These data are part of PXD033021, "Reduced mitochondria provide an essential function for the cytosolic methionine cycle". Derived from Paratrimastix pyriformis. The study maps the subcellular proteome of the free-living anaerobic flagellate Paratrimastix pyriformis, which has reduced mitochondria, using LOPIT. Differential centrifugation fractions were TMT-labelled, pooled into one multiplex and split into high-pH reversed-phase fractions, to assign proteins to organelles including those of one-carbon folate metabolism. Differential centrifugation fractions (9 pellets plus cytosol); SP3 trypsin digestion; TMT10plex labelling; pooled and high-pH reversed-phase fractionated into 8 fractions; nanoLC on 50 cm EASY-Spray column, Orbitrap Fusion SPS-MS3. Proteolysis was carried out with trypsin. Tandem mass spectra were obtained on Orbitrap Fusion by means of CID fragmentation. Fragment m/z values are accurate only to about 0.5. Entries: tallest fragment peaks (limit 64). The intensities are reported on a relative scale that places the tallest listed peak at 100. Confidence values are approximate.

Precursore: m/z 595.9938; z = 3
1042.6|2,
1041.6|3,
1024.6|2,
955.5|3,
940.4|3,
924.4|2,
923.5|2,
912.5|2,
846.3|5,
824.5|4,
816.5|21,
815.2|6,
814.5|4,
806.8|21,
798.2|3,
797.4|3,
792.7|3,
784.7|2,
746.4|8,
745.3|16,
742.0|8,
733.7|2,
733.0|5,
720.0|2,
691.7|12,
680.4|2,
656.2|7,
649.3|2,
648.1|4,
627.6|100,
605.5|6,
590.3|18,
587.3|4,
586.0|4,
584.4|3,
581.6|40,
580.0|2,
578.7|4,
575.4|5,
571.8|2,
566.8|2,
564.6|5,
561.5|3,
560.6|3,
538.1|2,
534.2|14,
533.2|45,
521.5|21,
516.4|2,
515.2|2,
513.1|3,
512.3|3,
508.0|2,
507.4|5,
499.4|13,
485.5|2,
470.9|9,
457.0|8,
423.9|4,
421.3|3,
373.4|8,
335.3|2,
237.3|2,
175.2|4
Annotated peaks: 175.2: y1, 373.4: y7^2, 423.9: y8^2, 470.9: b7^2, 521.5: b8^2, 533.2: y5, 534.2: y5 iso1, 584.4: b3, 590.3: precursor-H2O^3, 627.6: b10^2, 648.1: y6, 680.4: b4-NH3, 691.7: b12^2, 742.0: b13^2, 745.3: y7, 746.4: y7 iso1, 806.8: b14^2, 824.5: b6-NH3, 846.3: y8, 940.4: b7, 1041.6: b8
Ranked matches:
  (tmt)-TRPLSGVTPDGATER (prob. 99%)
Modified residues: a TMT 6/10/11-plex tag on the N-terminus | Elemental formula: C72[13C]4H129N22[15N]O26 | Calculated mass: 1784.9584 Da | Intensity explained: 61% | Taxon: Paratrimastix pyriformis | Order not shown by the fragments: T1-P3, L4-V7, G11-A12